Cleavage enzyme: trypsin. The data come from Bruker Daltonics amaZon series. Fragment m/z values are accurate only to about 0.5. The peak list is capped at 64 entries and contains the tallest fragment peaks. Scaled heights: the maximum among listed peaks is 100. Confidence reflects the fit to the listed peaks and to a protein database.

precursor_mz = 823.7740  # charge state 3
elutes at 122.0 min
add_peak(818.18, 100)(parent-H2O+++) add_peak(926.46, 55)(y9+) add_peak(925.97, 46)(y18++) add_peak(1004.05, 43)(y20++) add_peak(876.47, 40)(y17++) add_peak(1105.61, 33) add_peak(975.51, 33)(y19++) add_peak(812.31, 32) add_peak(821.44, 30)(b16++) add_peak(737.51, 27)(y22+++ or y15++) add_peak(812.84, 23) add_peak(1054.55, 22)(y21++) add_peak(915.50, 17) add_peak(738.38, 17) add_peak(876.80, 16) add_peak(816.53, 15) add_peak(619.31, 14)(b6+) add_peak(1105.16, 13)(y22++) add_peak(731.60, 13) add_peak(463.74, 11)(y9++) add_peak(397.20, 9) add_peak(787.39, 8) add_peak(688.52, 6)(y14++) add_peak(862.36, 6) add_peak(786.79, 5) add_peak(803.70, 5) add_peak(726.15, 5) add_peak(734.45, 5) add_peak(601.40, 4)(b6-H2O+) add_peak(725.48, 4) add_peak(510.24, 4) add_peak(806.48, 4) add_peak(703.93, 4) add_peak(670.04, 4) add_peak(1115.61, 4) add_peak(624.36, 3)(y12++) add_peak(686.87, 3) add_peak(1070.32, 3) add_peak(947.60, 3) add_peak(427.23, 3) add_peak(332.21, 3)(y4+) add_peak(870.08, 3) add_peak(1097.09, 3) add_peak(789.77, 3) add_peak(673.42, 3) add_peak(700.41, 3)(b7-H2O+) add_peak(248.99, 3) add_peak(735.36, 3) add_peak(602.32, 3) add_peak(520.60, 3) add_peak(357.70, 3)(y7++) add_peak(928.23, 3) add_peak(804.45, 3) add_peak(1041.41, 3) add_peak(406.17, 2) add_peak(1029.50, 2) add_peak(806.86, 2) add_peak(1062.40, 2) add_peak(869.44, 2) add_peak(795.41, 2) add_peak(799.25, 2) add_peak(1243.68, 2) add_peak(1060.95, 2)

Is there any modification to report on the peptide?
No modifications to list.

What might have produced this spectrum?
LFTTGVVNYVGAAHIPDRPEGGAK 0.99

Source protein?
Hydroxylamine reductase (hcp, S7V4U5), residues 320 to 343.

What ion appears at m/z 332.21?
The ion at m/z 332.21 is y4+, corresponding to the last 4 residues (GGAK), charge 1+.